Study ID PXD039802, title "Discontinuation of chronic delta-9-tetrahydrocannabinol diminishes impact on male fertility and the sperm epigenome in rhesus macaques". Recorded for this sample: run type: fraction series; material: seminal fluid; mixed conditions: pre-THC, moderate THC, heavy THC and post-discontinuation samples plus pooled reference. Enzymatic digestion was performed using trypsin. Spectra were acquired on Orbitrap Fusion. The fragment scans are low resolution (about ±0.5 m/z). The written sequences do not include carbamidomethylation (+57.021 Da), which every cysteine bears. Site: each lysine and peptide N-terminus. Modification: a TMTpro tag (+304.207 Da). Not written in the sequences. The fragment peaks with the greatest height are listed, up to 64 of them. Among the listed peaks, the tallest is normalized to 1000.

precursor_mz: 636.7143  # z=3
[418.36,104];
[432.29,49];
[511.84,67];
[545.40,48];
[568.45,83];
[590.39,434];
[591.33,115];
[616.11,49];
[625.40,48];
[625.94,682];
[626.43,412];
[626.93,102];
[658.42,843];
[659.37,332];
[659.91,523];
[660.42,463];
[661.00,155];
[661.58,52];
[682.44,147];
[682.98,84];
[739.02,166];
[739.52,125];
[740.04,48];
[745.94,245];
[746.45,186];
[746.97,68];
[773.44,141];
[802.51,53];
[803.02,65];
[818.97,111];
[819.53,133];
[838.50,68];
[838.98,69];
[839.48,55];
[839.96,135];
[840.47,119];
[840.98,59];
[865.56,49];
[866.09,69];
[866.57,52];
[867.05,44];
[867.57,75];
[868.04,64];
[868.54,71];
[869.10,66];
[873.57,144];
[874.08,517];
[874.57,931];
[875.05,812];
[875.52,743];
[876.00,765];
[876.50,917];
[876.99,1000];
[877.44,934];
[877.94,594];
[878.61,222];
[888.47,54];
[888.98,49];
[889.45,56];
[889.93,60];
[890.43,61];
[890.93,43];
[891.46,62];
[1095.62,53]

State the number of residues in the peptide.
A total of 11 residues.

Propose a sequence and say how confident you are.
* IGDKLDIICPR (very high, 99%)

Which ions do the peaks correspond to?
b1+	418.36
y3+	432.29
y4+	545.40
b5++	568.45
b3+	590.39
b3+ isotope	591.33
b6++	625.94
y5+	658.42
y5+ isotope	659.37
y8++	659.91
b7++	682.44
b8++	739.02
y10++	745.94
y6+	773.44
b9++	818.97
b10++	867.57

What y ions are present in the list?
y3, y4, y5, y6, y8 and y10.

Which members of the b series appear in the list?
b1, b3, b5, b6, b7, b8, b9 and b10.